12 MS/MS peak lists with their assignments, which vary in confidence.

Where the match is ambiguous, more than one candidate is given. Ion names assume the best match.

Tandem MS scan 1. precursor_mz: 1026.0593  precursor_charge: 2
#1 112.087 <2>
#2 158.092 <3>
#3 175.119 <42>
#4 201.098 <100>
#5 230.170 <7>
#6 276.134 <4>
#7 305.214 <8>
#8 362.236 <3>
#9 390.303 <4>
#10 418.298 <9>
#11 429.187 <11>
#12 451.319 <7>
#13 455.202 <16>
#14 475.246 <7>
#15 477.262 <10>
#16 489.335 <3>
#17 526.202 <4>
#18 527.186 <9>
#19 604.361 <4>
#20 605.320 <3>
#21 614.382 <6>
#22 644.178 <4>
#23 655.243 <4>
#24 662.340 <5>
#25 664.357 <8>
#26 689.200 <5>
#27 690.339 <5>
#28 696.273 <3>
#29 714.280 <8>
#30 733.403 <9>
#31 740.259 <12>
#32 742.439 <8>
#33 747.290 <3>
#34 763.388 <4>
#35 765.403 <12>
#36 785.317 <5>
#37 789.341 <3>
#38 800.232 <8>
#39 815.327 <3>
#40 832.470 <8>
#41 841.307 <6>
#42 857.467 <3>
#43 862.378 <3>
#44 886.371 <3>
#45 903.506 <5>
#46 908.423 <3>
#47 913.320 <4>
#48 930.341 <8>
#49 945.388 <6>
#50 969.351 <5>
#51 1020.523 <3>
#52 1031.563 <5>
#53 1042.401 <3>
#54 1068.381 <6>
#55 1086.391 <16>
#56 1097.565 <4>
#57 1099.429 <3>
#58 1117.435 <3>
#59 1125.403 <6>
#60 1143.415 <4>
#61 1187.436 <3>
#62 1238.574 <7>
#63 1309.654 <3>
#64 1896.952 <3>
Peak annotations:
- 305.21: cleaved tag
- 390.30: a1
- 418.30: b1
- 451.32: y1
- 604.36: b3
- 614.38: y2
- 733.40: b4
- 742.44: y4
- 832.47: b5
- 857.47: y5
- 903.51: b6
- 1020.52: y6
- 1031.56: b7
- 1309.65: b9
Plausible peptides:
1) [TMTpro]-LGEEVAQYDGAYK[TMTpro]: probable, 90%
Mods: a TMTpro tag on the N-terminus and a TMTpro tag on K13
Calculated mass: 2050.0868 Da
Mass error: +8.4 ppm
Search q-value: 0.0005
Measured neutral mass: 2050.104 Da

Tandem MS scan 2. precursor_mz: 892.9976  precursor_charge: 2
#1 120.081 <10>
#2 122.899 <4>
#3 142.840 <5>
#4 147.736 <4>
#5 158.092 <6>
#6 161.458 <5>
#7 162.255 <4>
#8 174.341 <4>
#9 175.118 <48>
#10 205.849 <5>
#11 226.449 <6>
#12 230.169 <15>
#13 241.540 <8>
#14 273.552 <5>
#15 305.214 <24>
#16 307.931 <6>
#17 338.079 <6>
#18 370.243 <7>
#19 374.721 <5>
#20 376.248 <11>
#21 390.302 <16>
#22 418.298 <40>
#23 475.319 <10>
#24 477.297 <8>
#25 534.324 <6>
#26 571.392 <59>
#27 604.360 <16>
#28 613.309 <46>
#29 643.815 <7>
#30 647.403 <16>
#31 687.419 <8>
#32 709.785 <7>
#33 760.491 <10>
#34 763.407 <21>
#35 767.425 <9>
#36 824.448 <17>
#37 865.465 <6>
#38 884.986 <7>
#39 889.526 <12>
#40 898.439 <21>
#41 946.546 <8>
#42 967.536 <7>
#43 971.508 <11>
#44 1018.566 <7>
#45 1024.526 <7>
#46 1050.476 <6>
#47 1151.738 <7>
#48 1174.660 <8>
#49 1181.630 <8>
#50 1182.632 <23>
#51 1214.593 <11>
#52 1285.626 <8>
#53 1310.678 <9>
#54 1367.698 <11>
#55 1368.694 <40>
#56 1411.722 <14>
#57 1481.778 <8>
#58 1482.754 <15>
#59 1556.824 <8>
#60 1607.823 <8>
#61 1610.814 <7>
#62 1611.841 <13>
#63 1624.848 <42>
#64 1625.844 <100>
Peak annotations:
- 120.08: immonium F
- 158.09: y1-NH3
- 175.12: y1
- 305.21: cleaved tag
- 370.24: y3-NH3
- 390.30: a1
- 418.30: b1
- 475.32: b2
- 571.39: y5
- 604.36: b3
- 767.43: b4
- 824.45: b5
- 971.51: b6
- 1018.57: y9
- 1181.63: y10
- 1214.59: b8
- 1285.63: b9
- 1310.68: y11
- 1367.70: y12
Plausible peptides:
1) [TMTpro]-LGEYGFQN[Deamidated]AILVR: secure, 98%
Mods: a TMTpro tag on the N-terminus and deamidation on N8
Calculated mass: 1783.9793 Da
Mass error: +0.7 ppm
Measured neutral mass: 1783.981 Da

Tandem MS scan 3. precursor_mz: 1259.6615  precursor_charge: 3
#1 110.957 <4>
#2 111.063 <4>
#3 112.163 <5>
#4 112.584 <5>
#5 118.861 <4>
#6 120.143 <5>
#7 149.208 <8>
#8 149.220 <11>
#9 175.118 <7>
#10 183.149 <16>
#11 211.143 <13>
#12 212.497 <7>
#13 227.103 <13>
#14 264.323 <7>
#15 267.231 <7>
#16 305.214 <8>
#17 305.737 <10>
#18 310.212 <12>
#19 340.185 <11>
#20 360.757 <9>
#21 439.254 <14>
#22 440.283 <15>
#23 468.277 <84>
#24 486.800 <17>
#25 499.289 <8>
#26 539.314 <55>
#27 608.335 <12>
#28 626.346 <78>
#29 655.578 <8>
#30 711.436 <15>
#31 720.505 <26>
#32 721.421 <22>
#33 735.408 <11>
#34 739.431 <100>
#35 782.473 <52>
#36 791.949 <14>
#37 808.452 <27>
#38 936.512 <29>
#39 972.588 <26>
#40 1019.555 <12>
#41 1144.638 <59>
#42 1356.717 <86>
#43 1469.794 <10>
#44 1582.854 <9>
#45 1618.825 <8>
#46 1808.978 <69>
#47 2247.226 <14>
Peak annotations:
- 175.12: y1
- 183.15: PI-CO internal
- 211.14: PI internal
- 227.10: EP internal
- 305.21: cleaved tag
- 310.21: IVP internal
- 340.19: PEI internal
- 360.76: y3²⁺
- 439.25: PIVE internal
- 440.28: a1
- 468.28: b1
- 486.80: y5²⁺
- 539.31: b2
- 608.34: b3-H2O
- 626.35: b3
- 711.44: a4
- 720.51: y3
- 721.42: b4-H2O
- 735.41: y10²⁺
- 739.43: b4
- 791.95: y11²⁺
- 972.59: y5
- 1144.64: y7
- 1356.72: y9
- 1469.79: y10
- 1618.83: y26²⁺
- 1808.98: y13
- 2247.23: y17
Plausible peptides:
1) [+304.2071]-YASIC[+45.9877]QQN[+0.9840]GIVPIVEPEILPDGDHDLK[+304.2071]R isolated at M+2: favoured, 80%
2) [+304.2071]-YASIC[+45.9877]QQ[+0.9840]NGIVPIVEPEILPDGDHDLK[+304.2071]R isolated at M+2: outside chance, 5%
Measured neutral mass: 3775.963 Da (M+2 peak)

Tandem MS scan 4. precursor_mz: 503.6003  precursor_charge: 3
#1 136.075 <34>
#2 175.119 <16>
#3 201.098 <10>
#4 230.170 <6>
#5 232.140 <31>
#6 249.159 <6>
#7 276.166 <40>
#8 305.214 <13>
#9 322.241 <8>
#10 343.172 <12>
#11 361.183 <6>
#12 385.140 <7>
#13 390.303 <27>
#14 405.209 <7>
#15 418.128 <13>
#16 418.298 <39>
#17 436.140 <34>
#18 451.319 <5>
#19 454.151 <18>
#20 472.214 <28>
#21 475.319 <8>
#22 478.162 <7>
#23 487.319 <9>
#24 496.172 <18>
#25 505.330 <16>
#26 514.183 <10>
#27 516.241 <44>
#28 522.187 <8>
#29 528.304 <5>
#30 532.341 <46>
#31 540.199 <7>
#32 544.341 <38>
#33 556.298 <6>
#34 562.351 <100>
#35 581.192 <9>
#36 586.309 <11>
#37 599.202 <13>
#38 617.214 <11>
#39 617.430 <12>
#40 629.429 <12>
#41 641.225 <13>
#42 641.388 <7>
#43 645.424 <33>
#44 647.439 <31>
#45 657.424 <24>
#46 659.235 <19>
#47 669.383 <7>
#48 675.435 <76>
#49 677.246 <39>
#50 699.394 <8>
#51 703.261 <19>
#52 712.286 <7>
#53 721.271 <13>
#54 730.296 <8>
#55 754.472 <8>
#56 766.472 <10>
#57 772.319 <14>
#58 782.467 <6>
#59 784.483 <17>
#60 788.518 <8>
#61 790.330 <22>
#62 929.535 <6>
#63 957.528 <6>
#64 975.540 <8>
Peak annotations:
- 136.08: immonium Y
- 175.12: y1
- 276.17: y2
- 305.21: cleaved tag
- 390.30: a1
- 405.21: y3
- 418.30: b1
- 487.32: b2-H2O
- 505.33: b2
- 540.20: y4-H2O
- 544.34: b3-H2O
- 562.35: b3
- 647.44: a4
- 657.42: b4-H2O
- 675.44: b4
- 703.26: y5-H2O
- 721.27: y5
- 788.52: b5
Plausible peptides:
1) [TMTpro]-ISGLIYEETR with an aluminium ion in place of three protons (+23.958 Da); the site is not settled: probable, 90%
Measured neutral mass: 1507.779 Da

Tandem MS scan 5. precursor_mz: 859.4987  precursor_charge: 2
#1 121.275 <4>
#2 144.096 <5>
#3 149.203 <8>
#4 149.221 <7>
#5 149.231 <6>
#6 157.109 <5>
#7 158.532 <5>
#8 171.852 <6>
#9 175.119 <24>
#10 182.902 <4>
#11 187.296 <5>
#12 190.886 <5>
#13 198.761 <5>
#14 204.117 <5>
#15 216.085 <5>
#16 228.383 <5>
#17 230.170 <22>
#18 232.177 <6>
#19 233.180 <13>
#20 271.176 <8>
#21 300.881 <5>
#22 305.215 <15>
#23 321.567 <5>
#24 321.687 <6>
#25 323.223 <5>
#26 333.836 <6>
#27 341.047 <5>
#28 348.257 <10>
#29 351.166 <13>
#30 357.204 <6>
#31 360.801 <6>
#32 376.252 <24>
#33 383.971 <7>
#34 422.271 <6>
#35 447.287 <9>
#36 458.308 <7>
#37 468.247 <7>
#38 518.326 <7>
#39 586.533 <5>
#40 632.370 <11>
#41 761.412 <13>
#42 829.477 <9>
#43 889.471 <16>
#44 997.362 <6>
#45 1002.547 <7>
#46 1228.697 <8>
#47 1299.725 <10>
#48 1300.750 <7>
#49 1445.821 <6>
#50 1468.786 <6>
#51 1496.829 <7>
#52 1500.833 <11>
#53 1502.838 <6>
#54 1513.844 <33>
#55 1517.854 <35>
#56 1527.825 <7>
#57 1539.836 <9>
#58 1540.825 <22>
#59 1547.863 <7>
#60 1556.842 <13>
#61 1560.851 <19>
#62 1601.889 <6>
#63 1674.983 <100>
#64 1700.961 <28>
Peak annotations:
- 157.11: y1-H2O
- 175.12: y1
- 271.18: y2-NH3
- 305.22: cleaved tag
- 348.26: a1
- 376.25: b1
- 447.29: b2
- 458.31: y4
- 518.33: b3
- 632.37: b4
- 761.41: b5
- 889.47: b6
- 1002.55: b7
Plausible peptides:
1) [TMTpro]-AAANEQLTRAVLR isolated at M+1: uncertain, 55%
2) [TMTpro]-AAANEQ[Deamidated]LTRAVLR: outside chance, 30%
Either deamidation, or the instrument picked a heavier isotope.
Measured neutral mass: 1716.983 Da (M+1 peak)

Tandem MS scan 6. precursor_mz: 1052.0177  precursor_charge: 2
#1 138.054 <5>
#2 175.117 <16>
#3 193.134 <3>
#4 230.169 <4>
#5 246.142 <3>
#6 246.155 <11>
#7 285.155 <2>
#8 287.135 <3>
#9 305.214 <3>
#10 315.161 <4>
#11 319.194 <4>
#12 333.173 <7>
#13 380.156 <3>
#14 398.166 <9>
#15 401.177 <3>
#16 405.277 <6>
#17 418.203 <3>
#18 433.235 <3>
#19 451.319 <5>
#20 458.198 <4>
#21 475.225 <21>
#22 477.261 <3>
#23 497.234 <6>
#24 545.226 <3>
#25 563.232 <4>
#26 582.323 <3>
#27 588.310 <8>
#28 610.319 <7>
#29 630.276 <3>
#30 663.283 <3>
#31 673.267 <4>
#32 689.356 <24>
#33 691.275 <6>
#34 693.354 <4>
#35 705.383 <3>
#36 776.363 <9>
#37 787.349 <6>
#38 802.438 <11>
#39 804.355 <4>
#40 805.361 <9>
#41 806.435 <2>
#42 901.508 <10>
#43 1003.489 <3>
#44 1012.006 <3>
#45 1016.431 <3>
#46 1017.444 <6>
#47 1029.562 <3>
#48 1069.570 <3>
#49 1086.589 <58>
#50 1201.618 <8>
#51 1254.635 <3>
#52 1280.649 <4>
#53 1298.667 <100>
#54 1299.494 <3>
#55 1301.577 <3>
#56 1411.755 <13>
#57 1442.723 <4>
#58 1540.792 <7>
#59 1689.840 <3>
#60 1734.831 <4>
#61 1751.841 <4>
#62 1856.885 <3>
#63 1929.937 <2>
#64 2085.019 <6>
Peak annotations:
- 175.12: y1
- 285.16: GQV internal
- 287.14: y2-NH3
- 305.21: cleaved tag
- 398.17: PDGQ internal
- 401.18: y3-NH3
- 418.20: y3
- 458.20: y4-NH3
- 475.23: y4
- 497.23: PDGQV internal
- 588.31: y5
- 610.32: PDGQVI internal
- 689.36: y6
- 787.35: b4-H2O
- 802.44: y7
- 805.36: b4
- 901.51: y8
- 1017.44: b6
- 1029.56: y9
- 1069.57: y10-NH3
- 1086.59: y10
- 1201.62: y11
- 1280.65: y12-H2O
- 1298.67: y12
- 1411.76: y13
Plausible peptides:
1) [TMTpro]-GYELPDGQVITIGNER + a calcium ion in place of two protons (+37.947 Da) (site open): probable, 90%
Measured neutral mass: 2102.021 Da

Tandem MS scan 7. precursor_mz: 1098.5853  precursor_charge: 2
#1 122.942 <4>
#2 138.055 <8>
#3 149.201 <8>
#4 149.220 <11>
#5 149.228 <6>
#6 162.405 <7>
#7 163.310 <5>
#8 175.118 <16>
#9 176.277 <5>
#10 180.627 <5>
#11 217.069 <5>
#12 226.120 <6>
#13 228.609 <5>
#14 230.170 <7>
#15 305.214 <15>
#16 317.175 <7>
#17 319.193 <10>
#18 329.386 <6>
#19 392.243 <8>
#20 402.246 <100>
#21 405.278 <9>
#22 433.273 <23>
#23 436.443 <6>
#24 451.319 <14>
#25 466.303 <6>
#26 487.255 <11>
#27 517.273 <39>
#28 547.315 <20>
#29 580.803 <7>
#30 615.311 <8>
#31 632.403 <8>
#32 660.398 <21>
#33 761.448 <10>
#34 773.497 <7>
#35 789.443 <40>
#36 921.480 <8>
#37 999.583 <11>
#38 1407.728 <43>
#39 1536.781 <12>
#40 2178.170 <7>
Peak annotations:
- 175.12: y1
- 305.21: cleaved tag
- 402.25: y3
- 405.28: a1
- 433.27: b1
- 487.26: EPLF internal
- 517.27: y4
- 547.32: b2
- 615.31: PLFEQ internal
- 632.40: a3
- 660.40: b3
- 761.45: a4
- 789.44: b4
- 921.48: y7
- 999.58: b6
- 1407.73: y11
- 1536.78: y12
Plausible peptides:
1) [TMTpro]-QNLEPLFEQYIN[Deamidated]NLR: secure, 99%
Mods: a TMTpro tag on the N-terminus and deamidation on N12
Calculated mass: 2195.1547 Da
Mass error: +0.6 ppm
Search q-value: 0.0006
Measured neutral mass: 2195.156 Da

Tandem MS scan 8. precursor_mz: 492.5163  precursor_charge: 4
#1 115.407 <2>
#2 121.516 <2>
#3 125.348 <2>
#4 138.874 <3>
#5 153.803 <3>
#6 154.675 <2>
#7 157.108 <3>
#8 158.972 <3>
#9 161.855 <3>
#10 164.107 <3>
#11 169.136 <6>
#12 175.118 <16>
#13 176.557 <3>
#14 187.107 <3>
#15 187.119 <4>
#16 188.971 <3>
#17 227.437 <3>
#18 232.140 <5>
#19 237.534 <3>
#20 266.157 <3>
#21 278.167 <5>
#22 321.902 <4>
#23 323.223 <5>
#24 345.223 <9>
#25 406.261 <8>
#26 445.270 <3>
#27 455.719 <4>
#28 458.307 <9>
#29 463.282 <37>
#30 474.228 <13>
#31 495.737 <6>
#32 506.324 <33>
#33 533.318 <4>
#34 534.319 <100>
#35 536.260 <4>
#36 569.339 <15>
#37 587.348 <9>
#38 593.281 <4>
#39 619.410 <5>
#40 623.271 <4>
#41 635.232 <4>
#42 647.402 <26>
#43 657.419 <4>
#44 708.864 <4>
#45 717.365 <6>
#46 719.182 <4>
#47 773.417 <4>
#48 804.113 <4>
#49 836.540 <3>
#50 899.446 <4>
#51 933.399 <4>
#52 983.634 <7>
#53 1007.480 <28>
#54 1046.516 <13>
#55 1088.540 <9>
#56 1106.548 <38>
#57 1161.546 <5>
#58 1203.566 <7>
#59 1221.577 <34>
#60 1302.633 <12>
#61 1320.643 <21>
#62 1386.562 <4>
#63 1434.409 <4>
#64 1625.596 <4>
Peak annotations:
- 157.11: y1-H2O
- 175.12: y1
- 232.14: y2
- 345.22: y3
- 406.26: b1
- 445.27: b2-H2O
- 455.72: y8²⁺
- 458.31: y4
- 463.28: b2
- 506.32: a3
- 534.32: b3
- 569.34: y5-H2O
- 587.35: y5
- 619.41: a4
- 647.40: b4
- 717.37: y13²⁺
- 1007.48: y9
- 1088.54: y10-H2O
- 1106.55: y10
- 1203.57: y11-H2O
- 1221.58: y11
- 1302.63: y12-H2O
- 1320.64: y12
Plausible peptides:
1) [TMTpro]-TGAIVDVPVGEELLGR, carrying a calcium ion in place of two protons (+37.947 Da) at an undetermined site: probable, 90%
Measured neutral mass: 1966.036 Da

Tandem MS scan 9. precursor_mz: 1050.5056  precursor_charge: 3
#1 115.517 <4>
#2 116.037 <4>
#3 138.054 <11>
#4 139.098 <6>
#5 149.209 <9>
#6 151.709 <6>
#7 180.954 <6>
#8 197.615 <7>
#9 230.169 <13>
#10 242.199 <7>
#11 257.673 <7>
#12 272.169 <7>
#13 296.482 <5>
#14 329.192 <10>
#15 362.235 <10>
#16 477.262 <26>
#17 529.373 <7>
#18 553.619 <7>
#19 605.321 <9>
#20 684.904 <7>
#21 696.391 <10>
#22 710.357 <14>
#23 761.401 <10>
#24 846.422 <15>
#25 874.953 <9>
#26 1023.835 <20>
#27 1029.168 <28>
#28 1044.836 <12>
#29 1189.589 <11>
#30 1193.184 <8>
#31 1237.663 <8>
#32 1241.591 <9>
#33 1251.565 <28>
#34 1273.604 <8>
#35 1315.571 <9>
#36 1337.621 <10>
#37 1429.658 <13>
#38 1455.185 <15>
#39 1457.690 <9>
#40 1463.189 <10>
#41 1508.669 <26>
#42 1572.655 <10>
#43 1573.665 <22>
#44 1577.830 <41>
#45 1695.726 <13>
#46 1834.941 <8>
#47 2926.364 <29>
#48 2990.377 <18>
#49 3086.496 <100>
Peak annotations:
- 272.17: y2
- 329.19: y3
- 362.24: b1
- 477.26: b2
- 605.32: b4
- 696.39: b9²⁺
- 710.36: y7-CH4SO
- 846.42: b7
- 1029.17: parent-CH4SO³⁺
- 1044.84: parent-NH3³⁺
- 1251.57: y13-CH4SO
- 1273.60: b22²⁺
- 1315.57: y13
- 1337.62: b23²⁺
- 1508.67: y16-CH4SO
- 1572.66: y16
- 1577.83: b11
- 1834.94: b14
Plausible peptides:
1) [TMTpro]-GDAGP[Oxidation]AGP[Oxidation]K[TMTpro]GEP[Oxidation]GSP[Oxidation]GENGAP[Oxidation]GQM[Oxidation]GPR: uncertain, 40%
Measured neutral mass: 3148.495 Da

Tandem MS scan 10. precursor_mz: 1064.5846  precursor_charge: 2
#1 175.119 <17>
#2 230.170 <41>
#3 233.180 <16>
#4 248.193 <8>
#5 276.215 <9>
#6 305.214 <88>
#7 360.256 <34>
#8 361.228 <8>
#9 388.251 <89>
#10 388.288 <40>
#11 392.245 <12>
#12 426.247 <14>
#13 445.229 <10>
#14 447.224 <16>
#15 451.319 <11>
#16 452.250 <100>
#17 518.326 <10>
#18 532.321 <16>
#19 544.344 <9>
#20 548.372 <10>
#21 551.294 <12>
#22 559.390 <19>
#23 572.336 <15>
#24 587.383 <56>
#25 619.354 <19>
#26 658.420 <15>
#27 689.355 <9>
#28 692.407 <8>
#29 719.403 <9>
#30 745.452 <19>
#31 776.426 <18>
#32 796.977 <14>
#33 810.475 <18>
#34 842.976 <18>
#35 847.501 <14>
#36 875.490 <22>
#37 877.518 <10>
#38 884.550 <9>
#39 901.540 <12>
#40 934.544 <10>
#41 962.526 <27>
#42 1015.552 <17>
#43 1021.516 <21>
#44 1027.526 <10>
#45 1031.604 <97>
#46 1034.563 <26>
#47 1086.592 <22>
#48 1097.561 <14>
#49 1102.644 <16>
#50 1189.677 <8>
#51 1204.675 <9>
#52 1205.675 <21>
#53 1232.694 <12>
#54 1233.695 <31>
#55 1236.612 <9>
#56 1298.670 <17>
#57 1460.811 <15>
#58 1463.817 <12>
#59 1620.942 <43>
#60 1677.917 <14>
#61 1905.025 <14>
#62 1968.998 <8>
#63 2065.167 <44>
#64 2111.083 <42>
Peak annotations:
- 305.21: cleaved tag
- 445.23: y4
- 452.25: b1
- 572.34: b3-CH4SO
- 719.40: b4-CH4SO
- 776.43: b5-CH4SO
- 875.49: b6-CH4SO
- 934.54: y6
- 962.53: b7-CH4SO
- 1031.60: y7
- 1097.56: b8
- 1102.64: y8
- 1189.68: y9
Plausible peptides:
1) [TMTpro]-M[Oxidation]PSFGVSAPGK[TMTpro]PSLE: secure, 99%
Mods: a TMTpro tag on the N-terminus, oxidation on M1 and a TMTpro tag on K11
Calculated mass: 2127.1531 Da
Mass error: +0.7 ppm
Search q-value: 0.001
Measured neutral mass: 2127.155 Da

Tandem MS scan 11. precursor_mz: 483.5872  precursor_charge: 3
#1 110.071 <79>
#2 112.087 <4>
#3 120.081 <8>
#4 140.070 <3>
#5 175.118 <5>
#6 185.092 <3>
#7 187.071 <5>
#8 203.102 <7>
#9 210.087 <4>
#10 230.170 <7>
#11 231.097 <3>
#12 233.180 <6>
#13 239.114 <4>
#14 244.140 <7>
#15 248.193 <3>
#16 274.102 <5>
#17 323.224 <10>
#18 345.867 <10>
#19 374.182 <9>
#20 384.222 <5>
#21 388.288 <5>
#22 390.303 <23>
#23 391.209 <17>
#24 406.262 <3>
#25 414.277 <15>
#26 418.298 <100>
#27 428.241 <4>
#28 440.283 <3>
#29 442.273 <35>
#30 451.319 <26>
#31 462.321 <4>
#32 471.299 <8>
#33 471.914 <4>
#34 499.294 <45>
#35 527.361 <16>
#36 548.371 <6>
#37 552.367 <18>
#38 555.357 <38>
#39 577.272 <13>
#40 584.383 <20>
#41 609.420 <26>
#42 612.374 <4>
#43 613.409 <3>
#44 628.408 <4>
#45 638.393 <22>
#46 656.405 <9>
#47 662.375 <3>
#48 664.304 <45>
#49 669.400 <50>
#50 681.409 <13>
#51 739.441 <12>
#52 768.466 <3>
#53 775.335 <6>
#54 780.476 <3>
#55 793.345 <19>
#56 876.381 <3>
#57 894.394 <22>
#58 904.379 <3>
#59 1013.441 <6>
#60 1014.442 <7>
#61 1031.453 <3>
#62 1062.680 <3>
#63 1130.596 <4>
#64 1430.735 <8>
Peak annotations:
- 110.07: immonium H
- 112.09: immonium R-NH3
- 120.08: immonium F
- 175.12: y1
- 187.07: GE internal
- 203.10: TE-CO internal
- 231.10: TE internal
- 239.11: HT internal
- 244.14: y2
- 274.10: ESG internal
- 374.18: y3-NH3
- 384.22: b4-H2O²⁺
- 390.30: a1
- 391.21: y3
- 418.30: b1
- 527.36: a2
- 555.36: b2
- 577.27: y5
- 628.41: a3
- 638.39: b3-H2O
- 656.41: b3
- 664.30: y6
- 775.34: y7-H2O
- 793.35: y7
- 876.38: y8-H2O
- 894.39: y8
- 1013.44: y9-H2O
- 1014.44: y9-H2O isotope
- 1031.45: y9
Plausible peptides:
1) [TMTpro]-LHTESGEFS[Dehydrated]R: probable, 90%
Mods: a TMTpro tag on the N-terminus and dehydration on S9
Calculated mass: 1447.7380 Da
Mass error: +1.2 ppm
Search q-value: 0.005
Measured neutral mass: 1447.740 Da

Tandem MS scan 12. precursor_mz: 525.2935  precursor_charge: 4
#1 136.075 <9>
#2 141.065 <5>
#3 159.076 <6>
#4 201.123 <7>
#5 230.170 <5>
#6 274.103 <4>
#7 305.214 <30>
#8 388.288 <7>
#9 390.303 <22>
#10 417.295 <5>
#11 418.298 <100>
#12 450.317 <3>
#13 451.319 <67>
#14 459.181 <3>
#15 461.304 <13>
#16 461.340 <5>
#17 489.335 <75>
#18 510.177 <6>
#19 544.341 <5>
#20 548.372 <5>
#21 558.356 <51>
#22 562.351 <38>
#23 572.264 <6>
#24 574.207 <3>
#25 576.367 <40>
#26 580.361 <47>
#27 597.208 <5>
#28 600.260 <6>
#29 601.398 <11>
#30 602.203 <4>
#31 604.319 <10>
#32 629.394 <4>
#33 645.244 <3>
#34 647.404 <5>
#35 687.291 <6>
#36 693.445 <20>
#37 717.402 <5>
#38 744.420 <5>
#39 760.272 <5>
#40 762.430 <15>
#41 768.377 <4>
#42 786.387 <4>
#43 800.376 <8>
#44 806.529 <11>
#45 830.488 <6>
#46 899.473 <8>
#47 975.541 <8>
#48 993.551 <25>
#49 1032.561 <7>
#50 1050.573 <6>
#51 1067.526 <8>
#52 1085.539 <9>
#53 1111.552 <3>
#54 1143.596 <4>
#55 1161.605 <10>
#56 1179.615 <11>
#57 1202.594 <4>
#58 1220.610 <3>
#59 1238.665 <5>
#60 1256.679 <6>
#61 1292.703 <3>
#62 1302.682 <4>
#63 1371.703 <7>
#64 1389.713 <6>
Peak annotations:
- 136.08: immonium Y
- 141.07: AS-H2O internal
- 159.08: AS internal
- 305.21: cleaved tag
- 390.30: a1
- 418.30: b1
- 451.32: y1
- 461.34: a2
- 489.34: b2
- 548.37: a3
- 558.36: b3-H2O
- 562.35: y2-H2O
- 576.37: b3
- 580.36: y2
- 629.39: b4-H2O
- 647.40: b4
- 693.45: y3
- 768.38: b5-H2O
- 786.39: b5
- 806.53: y4
- 899.47: b6
- 1111.55: b8-H2O
Plausible peptides:
1) [TMTpro]-LASADIETYLLEK[TMTpro] with an aluminium ion in place of three protons (+23.958 Da); the site is not settled: probable, 90%
Measured neutral mass: 2097.145 Da

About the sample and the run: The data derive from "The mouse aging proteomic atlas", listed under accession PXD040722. Sample origin: Mus musculus. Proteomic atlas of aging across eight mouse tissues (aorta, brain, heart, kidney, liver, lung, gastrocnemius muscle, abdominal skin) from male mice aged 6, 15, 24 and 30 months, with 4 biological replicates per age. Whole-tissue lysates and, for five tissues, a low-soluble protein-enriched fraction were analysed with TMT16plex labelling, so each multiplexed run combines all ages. Protein cleavage by trypsin. The measurements were made on Orbitrap Fusion Lumos.